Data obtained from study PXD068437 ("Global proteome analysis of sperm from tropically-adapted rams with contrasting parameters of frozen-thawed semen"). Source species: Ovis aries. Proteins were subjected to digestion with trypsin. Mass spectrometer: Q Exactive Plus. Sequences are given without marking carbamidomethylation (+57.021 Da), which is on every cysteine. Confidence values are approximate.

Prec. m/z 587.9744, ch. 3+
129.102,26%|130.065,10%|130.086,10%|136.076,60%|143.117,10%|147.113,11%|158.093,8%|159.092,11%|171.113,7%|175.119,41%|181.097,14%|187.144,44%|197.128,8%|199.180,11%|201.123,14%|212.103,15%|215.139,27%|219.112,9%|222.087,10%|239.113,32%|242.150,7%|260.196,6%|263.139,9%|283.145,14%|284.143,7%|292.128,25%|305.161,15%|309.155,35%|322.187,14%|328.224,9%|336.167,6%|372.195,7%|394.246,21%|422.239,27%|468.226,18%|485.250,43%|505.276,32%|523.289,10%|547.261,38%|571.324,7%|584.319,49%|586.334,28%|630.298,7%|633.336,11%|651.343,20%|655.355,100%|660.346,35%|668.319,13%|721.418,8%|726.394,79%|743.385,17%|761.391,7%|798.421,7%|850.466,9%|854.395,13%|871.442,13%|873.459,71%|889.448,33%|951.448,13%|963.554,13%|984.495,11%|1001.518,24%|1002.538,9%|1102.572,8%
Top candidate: THPPNITQFAAVYFR (confidence 0.99)
Monoisotopic mass: 1760.8998 Da
Explained intensity: 72%
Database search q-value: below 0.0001
Protein: Calcium binding tyrosine phosphorylation regulated (CABYR, A0AC11CQT3)
Location: 28-42
Neutral mass: 1760.901 Da
Stretches of unproven order: T1-H2, P4-N5
Identified fragments: y1 = 175.119; y2 = 322.187; y3 = 485.250; y4 = 584.319; y5 = 655.355; y6 = 726.394; y7 = 873.459; y8 = 1001.518; y9 = 1102.572; b2 = 239.113; b3 = 336.167; b5 = 547.261; b6 = 660.346; b7 = 761.391; b8 = 889.448; y1-NH3 = 158.093; y2-NH3 = 305.161; y3-NH3 = 468.226; y8-NH3 = 984.495; b7-H2O = 743.385; b7-H2O^2+ = 372.195; b8-H2O = 871.442; int AV-CO = 143.117; int AV = 171.113; int IT-CO = 187.144; int IT-H2O = 197.128; int PN = 212.103; int IT = 215.139; int FA = 219.112; int AAV = 242.150; int VY = 263.139; int PPN = 309.155; int PPNI = 422.239; int PPNIT = 523.289; int PPNITQ = 651.343; immonium Y = 136.076